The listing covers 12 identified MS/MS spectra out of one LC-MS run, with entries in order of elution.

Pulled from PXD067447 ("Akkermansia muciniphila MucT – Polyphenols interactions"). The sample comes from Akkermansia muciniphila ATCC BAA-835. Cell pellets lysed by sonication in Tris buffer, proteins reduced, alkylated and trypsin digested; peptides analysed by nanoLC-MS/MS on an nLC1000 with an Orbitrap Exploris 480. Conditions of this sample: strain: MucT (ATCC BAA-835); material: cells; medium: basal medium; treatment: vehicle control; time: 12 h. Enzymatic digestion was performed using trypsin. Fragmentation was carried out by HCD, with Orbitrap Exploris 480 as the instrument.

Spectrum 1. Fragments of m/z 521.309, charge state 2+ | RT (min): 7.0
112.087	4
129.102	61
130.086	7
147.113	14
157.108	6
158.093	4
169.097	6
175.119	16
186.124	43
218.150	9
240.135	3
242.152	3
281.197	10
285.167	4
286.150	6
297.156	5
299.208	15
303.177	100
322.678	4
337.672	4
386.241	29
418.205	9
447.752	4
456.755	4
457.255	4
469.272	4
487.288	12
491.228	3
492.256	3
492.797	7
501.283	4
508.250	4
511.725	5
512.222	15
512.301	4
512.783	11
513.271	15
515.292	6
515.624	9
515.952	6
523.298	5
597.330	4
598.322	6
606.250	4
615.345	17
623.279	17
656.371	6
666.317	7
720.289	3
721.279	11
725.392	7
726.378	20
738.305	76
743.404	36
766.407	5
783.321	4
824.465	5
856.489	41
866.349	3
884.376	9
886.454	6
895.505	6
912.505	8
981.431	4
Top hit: GKIQQTPAAK, 99%
Organism: Akkermansia muciniphila
Measured neutral mass: 1040.603 Da
Fragment matches:
129.102 y1-H2O
130.086 y1-NH3
147.113 y1
169.097 b2-NH3
186.124 b2
218.150 y2
240.135 int. PAA
242.152 int. IQ
281.197 b3-H2O
299.208 b3
386.241 y4
469.272 y5-H2O
487.288 y5
492.797 y9^2+
512.301 p-H2O^2+
597.330 y6-H2O
598.322 y6-NH3
615.345 y6
656.371 b6
725.392 y7-H2O
726.378 y7-NH3
743.404 y7
824.465 b8
856.489 y8
895.505 b9
Probable co-eluting peptide: RTYSDDQR/2 at m/z 520.74, with y1 175.119, y2 303.177, y3 418.205, b4 508.250, b5 623.279, b6 738.305, y7 884.376

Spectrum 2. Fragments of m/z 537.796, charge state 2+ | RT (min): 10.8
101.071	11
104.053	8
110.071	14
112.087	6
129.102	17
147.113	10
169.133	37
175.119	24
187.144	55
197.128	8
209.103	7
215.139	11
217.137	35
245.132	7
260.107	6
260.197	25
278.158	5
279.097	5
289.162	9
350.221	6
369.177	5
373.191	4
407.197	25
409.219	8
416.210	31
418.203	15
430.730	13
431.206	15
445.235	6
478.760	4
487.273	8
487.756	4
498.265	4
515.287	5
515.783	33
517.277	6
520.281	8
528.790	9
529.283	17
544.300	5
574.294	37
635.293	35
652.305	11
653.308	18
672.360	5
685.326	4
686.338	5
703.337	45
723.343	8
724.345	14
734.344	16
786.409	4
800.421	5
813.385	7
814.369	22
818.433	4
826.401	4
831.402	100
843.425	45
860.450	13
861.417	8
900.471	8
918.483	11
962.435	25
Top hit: TIGNQVMRR, 90%
Organism: Akkermansia muciniphila
Measured neutral mass: 1073.577 Da
Fragment matches:
101.071 Imm-Q
104.053 Imm-M
112.087 Imm-R-NH3
175.119 y1
187.144 a2
197.128 b2-H2O
215.139 b2
369.177 b4-NH3
430.730 y7^2+
445.235 y3-NH3
478.760 y8-NH3^2+
487.273 y8^2+
528.790 p-H2O^2+
529.283 p-NH3^2+
544.300 y4-NH3
672.360 y5-NH3
786.409 y6-NH3
843.425 y7-NH3
860.450 y7
900.471 b8
Probable co-eluting peptide: IMQEGVENR/2 at m/z 538.27, with b2 245.132, y2 289.162, b3 373.191, y3 418.203, y4 517.277, y5 574.294, y6 703.337, y8 962.435

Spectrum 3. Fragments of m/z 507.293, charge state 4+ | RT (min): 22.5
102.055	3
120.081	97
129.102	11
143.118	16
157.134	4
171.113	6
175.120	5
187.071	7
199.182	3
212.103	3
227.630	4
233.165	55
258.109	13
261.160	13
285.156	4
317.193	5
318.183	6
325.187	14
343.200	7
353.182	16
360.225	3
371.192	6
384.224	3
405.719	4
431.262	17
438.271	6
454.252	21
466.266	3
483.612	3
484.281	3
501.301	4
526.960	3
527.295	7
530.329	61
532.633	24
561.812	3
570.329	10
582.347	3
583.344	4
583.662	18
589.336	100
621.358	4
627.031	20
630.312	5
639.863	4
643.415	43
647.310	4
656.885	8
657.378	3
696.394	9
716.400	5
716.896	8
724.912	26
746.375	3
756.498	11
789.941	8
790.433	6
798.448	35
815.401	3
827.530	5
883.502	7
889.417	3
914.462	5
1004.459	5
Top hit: FLGLFGIRPSKNNKHAAR, 99%
Organism: Akkermansia muciniphila
Measured neutral mass: 2025.143 Da
Fragment matches:
120.081 Imm-F
143.118 int. LG-CO
171.113 int. LG
175.120 y1
227.630 y4^2+
233.165 a2
261.160 b2
317.193 y3
318.183 b3
405.719 y7^2+
431.262 b4
454.252 y4
483.612 y13^3+
501.301 b9^2+
532.633 y14^3+
561.812 y10^2+
570.329 y15^3+
582.347 y5
589.336 y16^3+
627.031 y17^3+
639.863 y11^2+
656.885 b12-H2O^2+
657.378 b12-NH3^2+
696.394 y6
716.400 y13-NH3^2+
716.896 y13-NH3^2+ 13C
724.912 y13^2+
789.941 y14-NH3^2+
798.448 y14^2+
883.502 y16^2+
Probable co-eluting peptide: EGALIVANVK/2 at m/z 507.30, with b2 187.071, b3 258.109, y3 360.225, b4 371.192, y5 530.329, b6 583.344, y6 643.415, y7 756.498, y8 827.530

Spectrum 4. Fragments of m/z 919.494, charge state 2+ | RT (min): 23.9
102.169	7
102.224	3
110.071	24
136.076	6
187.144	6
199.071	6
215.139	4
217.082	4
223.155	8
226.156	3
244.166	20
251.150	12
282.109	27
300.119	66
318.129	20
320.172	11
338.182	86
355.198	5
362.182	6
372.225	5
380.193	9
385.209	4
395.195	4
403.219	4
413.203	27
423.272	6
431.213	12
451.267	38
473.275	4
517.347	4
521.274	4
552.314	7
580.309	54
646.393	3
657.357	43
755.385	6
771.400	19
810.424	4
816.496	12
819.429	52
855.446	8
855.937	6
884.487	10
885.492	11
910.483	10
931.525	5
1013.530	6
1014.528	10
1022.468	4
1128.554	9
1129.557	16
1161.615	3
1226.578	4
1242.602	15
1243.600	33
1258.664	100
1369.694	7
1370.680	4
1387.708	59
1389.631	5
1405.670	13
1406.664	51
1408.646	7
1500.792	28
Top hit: SLHIEPTEDAVETLRK, 90%
Organism: Akkermansia muciniphila
Measured neutral mass: 1836.973 Da
Fragment matches:
110.071 Imm-H
187.144 int. TL-CO
215.139 int. TL
223.155 int. LH-CO
251.150 int. LH
320.172 b3-H2O
338.182 b3
362.182 int. HIE-H2O
380.193 int. HIE
423.272 a4
451.267 b4
517.347 y4
552.314 a5
580.309 b5
646.393 y5
810.424 y14-H2O^2+
816.496 y7
819.429 y14^2+
910.483 p-H2O^2+
931.525 y8
1161.615 y10
1258.664 y11
1369.694 y12-H2O
1370.680 y12-NH3
1387.708 y12
1500.792 y13
Probable co-eluting peptide: DTTIYNDELNPSTQPK/2 at m/z 918.44, with b2 217.082, y2 244.166, b3 318.129, y3 372.225, b4 431.213, y4 473.275, y6 657.357, y7 771.400, y8 884.487, y9 1013.530, y10 1128.554, y11 1242.602, y12 1405.670

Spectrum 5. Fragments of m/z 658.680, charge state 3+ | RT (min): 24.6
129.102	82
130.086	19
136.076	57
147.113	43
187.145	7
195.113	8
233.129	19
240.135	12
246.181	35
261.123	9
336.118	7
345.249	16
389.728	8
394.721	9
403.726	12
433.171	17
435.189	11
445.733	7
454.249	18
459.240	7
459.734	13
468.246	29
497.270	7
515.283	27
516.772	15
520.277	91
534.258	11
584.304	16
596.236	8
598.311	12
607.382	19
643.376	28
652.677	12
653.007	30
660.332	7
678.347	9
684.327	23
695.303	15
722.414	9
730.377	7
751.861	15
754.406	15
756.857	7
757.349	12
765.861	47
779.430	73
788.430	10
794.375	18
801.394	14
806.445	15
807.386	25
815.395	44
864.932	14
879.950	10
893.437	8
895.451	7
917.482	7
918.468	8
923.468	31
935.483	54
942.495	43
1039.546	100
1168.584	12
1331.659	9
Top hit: KGSLEKYEPYGDYVVVK, 99%
Measured neutral mass: 1973.018 Da
Fragment matches:
129.102 y1-H2O
130.086 y1-NH3
136.076 Imm-Y
147.113 y1
233.129 int. PY-CO
246.181 y2
261.123 int. PY
336.118 int. YGD
345.249 y3
394.721 b7-H2O^2+
403.726 b7^2+
433.171 int. PYGD
435.189 int. GDYV
459.240 b8-H2O^2+
459.734 b8-NH3^2+
468.246 b8^2+
497.270 b5-H2O
515.283 b5
516.772 b9^2+
520.277 y9^2+
596.236 int. PYGDY
607.382 y5
643.376 b6
652.677 p-H2O^3+
653.007 p-NH3^3+
684.327 b12^2+
695.303 int. PYGDYV
722.414 y6
730.377 y12^2+
756.857 b13-H2O^2+
757.349 b13-NH3^2+
765.861 b13^2+
779.430 y7
788.430 b7-H2O
806.445 b7
815.395 b14^2+
864.932 b15^2+
917.482 b8-H2O
923.468 y16^2+
935.483 b8
942.495 y8
1039.546 y9
1168.584 y10
1331.659 y11

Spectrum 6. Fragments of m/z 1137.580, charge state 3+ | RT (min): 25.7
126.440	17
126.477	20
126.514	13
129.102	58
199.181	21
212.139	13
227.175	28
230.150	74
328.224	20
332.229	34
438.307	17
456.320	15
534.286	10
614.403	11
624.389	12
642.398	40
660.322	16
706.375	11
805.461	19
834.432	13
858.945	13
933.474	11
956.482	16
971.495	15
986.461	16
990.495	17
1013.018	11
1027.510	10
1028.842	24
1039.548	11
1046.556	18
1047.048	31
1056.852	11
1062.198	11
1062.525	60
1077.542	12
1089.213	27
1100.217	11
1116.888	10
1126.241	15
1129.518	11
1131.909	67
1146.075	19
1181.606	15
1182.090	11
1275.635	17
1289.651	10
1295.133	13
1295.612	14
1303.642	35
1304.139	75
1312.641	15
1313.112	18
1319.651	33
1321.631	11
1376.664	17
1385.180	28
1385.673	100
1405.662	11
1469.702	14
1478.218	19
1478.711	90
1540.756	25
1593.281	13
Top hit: LLTKWYGGMAHELGHGLNLPHNHQTASDGKK, 90%
Organism: Akkermansia muciniphila
Measured neutral mass: 3409.718 Da
Fragment matches:
129.102 y1-H2O
199.181 a2
227.175 b2
328.224 b3
332.229 y3
438.307 b4-H2O
456.320 b4
534.286 y5
614.403 a5
624.389 b5-H2O
642.398 b5
660.322 y12^2+
706.375 y7
805.461 b6
834.432 y8
858.945 y16^2+
971.495 y9
1046.556 b19^2+
1047.048 b19^2+ 13C
1131.909 p-NH3^3+
1295.133 y25-NH3^2+
1303.642 y25^2+
1304.139 y25^2+ 13C
1319.651 y12
1376.664 y26-NH3^2+
1385.180 y26^2+
1469.702 y27-NH3^2+
1478.218 y27^2+
1540.756 b14-NH3

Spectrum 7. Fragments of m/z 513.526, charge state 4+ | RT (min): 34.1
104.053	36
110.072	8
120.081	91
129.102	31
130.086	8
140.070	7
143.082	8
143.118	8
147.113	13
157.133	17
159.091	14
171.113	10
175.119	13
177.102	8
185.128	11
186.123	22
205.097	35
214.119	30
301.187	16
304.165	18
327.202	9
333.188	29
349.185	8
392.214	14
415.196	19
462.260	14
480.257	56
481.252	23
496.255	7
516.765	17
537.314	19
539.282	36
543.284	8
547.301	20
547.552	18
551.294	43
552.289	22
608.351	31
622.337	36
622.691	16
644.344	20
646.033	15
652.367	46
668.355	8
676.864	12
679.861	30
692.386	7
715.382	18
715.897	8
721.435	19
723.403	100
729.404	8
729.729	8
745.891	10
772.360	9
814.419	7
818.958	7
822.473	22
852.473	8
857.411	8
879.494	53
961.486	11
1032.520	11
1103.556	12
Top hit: NVIPHAVRDVADAAAAFSAR, 99%
Organism: Akkermansia muciniphila
Measured neutral mass: 2050.075 Da
Fragment matches:
110.072 Imm-H
120.081 Imm-F
175.119 y1
186.123 a2
214.119 b2
327.202 b3
333.188 y3
480.257 y4
543.284 y16^3+
551.294 y5
622.337 y6
644.344 b12^2+
679.861 b13^2+
715.382 b14^2+
745.891 y15^2+
814.419 y16^2+
1032.520 y11-NH3

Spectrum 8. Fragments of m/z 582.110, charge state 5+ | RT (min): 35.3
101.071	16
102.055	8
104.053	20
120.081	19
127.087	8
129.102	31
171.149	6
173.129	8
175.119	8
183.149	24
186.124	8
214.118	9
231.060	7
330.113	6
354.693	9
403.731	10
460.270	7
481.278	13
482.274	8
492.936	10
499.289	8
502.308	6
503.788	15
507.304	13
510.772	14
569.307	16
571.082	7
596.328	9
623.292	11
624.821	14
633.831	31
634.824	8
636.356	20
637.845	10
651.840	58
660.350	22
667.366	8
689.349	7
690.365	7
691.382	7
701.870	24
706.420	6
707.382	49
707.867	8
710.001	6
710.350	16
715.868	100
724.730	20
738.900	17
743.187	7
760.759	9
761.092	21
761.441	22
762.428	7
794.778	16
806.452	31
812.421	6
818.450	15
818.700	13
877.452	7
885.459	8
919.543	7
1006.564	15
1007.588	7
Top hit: DGRFFLQRPGQQPIEMSLVAEGFKR, 99%
Organism: Akkermansia muciniphila
Measured neutral mass: 2905.514 Da
Fragment matches:
101.071 Imm-Q
102.055 Imm-E
104.053 Imm-M
120.081 Imm-F
175.119 y1
403.731 y7^2+
460.270 y8^2+
492.936 y13^3+
503.788 y9^2+
507.304 y4
510.772 b8^2+
569.307 y10^2+
623.292 b5
624.821 y11-H2O^2+
633.831 y11^2+
636.356 y5
651.840 b11^2+
690.365 y12^2+
707.382 y6
715.868 b12^2+
738.900 y13^2+
806.452 y7
812.421 b14-NH3^2+
885.459 b15^2+
919.543 y8
1006.564 y9

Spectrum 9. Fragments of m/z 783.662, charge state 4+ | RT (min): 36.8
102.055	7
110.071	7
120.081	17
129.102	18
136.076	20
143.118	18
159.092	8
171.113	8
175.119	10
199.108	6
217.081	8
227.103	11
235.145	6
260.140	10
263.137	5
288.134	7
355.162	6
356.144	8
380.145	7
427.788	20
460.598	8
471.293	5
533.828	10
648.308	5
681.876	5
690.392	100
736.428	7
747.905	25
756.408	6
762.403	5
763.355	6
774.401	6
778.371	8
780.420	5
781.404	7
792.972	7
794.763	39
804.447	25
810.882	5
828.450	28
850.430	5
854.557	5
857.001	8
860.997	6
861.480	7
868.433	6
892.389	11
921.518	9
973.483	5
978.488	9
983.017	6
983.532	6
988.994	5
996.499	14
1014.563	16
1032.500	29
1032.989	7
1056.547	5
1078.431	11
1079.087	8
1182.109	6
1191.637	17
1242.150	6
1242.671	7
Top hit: GISEYVTPEQWEQLTATLRKKAQGGNAR, 90%
Organism: Akkermansia muciniphila
Measured neutral mass: 3130.619 Da
Fragment matches:
102.055 Imm-E
136.076 Imm-Y
143.118 a2
159.092 Imm-W
171.113 b2
175.119 y1
355.162 int. PEQ
380.145 int. SEY
736.428 y14^2+
762.403 y20^3+
792.972 y15^2+
794.763 y21^3+
828.450 y22^3+
857.001 y16^2+
861.480 y23^3+
921.518 y17^2+
1014.563 y18^2+
1191.637 y21^2+
1242.150 y22^2+

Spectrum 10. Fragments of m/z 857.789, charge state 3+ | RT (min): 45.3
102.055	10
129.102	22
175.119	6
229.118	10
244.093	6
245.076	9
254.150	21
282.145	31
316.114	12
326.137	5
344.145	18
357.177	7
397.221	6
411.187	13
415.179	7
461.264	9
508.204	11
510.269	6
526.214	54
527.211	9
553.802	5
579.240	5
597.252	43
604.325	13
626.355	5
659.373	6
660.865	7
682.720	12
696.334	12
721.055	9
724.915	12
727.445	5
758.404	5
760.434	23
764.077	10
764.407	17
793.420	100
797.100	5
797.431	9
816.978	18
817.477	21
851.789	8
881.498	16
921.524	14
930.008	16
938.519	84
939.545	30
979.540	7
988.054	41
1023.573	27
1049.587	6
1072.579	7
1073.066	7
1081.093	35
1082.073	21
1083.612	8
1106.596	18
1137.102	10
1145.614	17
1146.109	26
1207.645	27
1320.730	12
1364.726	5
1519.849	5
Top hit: (pyro)-QAVEDAVNEIAKITGQKPSVTYAR, 99%
Organism: Akkermansia muciniphila
Measured neutral mass: 2570.345 Da
Fragment matches:
102.055 Imm-E
175.119 y1
229.118 int. VE
244.093 int. NE
245.076 int. ED
254.150 a3
282.145 b3
316.114 int. EDA
326.137 int. VED-H2O
344.145 int. VED
357.177 int. NEI
411.187 b4
461.264 y8^2+
508.204 b5-H2O
510.269 y4
526.214 b5
553.802 y10^2+
579.240 b6-H2O
597.252 b6
604.325 y11^2+
660.865 y12^2+
724.915 y13^2+
760.434 y14^2+
764.077 y21^3+
764.407 y21^3+ 13C
793.420 y7
797.100 y22^3+
797.431 y22^3+ 13C
816.978 y15^2+
817.477 y15^2+ 13C
851.789 p-H2O^3+
881.498 y16^2+
921.524 y8
930.008 y17-NH3^2+
938.519 y17^2+
979.540 y18-NH3^2+
988.054 y18^2+
1023.573 y19^2+
1049.587 y9
1072.579 y20-NH3^2+
1073.066 b21-H2O^2+
1081.093 y20^2+
1082.073 b21^2+
1106.596 y10
1137.102 y21-NH3^2+
1145.614 y21^2+
1146.109 y21^2+ 13C
1207.645 y11
1320.730 y12
1519.849 y14

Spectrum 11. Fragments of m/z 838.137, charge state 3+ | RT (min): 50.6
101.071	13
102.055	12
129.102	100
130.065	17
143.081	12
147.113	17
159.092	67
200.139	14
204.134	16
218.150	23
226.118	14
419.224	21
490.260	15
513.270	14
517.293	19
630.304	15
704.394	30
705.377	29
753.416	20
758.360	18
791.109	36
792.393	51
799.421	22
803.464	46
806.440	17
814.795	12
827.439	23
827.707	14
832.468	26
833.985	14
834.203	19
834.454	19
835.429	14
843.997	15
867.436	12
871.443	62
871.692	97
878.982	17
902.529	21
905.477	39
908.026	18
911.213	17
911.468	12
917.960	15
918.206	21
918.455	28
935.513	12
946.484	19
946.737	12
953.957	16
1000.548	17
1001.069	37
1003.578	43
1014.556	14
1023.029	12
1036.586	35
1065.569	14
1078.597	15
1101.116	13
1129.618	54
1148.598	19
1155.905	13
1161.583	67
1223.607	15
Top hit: AALGEAWQKVANAAKTVVTLASQGK, 90%
Organism: Akkermansia muciniphila
Measured neutral mass: 2511.389 Da
Fragment matches:
101.071 Imm-Q
102.055 Imm-E
129.102 y1-H2O
143.081 b2
147.113 y1
159.092 Imm-W
204.134 y2
419.224 y4
490.260 y5
513.270 b6
704.394 y7
803.464 y8
902.529 y9
1003.578 y10

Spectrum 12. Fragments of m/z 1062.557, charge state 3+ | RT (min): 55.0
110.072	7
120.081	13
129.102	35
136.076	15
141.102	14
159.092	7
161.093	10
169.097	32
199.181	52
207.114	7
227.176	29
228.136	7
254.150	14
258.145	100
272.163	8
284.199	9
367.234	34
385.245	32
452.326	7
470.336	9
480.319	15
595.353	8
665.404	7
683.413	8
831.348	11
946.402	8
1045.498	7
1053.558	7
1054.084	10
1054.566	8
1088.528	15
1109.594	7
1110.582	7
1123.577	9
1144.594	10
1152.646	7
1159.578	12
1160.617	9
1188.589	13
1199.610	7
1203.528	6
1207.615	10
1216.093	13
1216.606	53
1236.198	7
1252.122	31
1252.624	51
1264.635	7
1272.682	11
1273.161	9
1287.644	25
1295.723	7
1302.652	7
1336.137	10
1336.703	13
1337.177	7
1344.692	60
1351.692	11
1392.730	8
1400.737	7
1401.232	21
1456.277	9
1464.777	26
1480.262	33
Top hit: LLGTINAAGSALARVIQAYVDKENGGSEEPAA, 90%
Organism: Akkermansia muciniphila
Measured neutral mass: 3184.649 Da
Fragment matches:
136.076 Imm-Y
141.102 int. PA-CO
161.093 y2
169.097 int. PA
199.181 a2
227.176 b2
228.136 int. IN
254.150 int. LGT-H2O
258.145 y3
272.163 int. LGT
284.199 b3
367.234 b4-H2O
385.245 b4
480.319 b5-H2O
595.353 b6-NH3
665.404 b7-H2O
683.413 b7
831.348 y9
1144.594 y22^2+
1203.528 y12
1207.615 y24-H2O^2+
1216.606 y24^2+
1252.122 y25^2+
1252.624 y25^2+ 13C
1287.644 y26^2+
1336.137 y27-NH3^2+
1401.232 y28^2+
1464.777 b29^2+
1480.262 y30^2+